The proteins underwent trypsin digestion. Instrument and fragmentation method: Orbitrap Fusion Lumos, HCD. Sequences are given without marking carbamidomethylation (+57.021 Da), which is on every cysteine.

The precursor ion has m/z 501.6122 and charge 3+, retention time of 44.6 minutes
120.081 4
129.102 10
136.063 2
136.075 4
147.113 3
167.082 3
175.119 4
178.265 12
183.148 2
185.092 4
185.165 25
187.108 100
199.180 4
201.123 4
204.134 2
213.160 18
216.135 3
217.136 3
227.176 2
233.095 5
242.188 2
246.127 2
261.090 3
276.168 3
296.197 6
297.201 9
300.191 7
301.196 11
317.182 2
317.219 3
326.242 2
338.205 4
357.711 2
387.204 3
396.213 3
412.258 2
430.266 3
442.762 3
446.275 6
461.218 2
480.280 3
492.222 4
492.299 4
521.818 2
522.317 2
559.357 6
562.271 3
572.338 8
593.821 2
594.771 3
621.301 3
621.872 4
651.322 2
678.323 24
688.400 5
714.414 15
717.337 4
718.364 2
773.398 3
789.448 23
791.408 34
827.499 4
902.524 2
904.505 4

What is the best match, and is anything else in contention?
EMVTSKLPNSVLGK
Confidence: almost certain, 99%

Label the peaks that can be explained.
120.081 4 ?
129.102 10 y1-H2O
136.063 2 ?
136.075 4 ?
147.113 3 y1
167.082 3 ?
175.119 4 ?
178.265 12 ?
183.148 2 ?
185.092 4 ?
185.165 25 ?
187.108 100 y2-NH3
199.180 4 ?
201.123 4 ?
204.134 2 y2
213.160 18 ?
216.135 3 ?
217.136 3 ?
227.176 2 ?
233.095 5 a2
242.188 2 ?
246.127 2 ?
261.090 3 b2
276.168 3 ?
296.197 6 ?
297.201 9 ?
300.191 7 y3-NH3
301.196 11 ?
317.182 2 int. TSK
317.219 3 y3
326.242 2 ?
338.205 4 ?
357.711 2 y7²⁺
387.204 3 ?
396.213 3 ?
412.258 2 ?
430.266 3 int. TSKL
442.762 3 ?
446.275 6 ?
461.218 2 ?
480.280 3 ?
492.222 4 ?
492.299 4 ?
521.818 2 y10²⁺
522.317 2 y10²⁺+i
559.357 6 ?
562.271 3 ?
572.338 8 y11²⁺
593.821 2 ?
594.771 3 ?
621.301 3 ?
621.872 4 y12²⁺
651.322 2 ?
678.323 24 ?
688.400 5 ?
714.414 15 y7
717.337 4 ?
718.364 2 ?
773.398 3 ?
789.448 23 ?
791.408 34 ?
827.499 4 y8
902.524 2 ?
904.505 4 ?
Further peaks fit a co-eluting peptide: VLTEIIASR [z=2] - y1 175.119, b2 213.160, y4 446.275, y5 559.357, y6 688.400, y7 789.448, y8 902.524